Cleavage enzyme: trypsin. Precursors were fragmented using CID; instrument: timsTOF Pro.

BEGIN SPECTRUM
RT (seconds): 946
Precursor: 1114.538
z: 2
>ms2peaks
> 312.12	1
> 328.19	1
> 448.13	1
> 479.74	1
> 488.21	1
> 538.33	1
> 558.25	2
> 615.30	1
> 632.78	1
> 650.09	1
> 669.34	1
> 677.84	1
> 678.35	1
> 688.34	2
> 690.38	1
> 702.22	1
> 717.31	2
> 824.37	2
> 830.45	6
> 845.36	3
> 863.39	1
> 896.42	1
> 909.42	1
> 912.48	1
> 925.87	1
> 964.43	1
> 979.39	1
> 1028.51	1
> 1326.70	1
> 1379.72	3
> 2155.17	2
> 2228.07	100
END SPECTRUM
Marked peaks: y8+ = 830.45, y12+ = 1326.70, y20++ = 1028.51, b6+ = 558.25, b9+ = 845.36, parent+ = 2228.07
Proposed sequence: GDGLSQSAEGTFTFPADVTTVK - 60%
Measured neutral mass: 2227.061 Da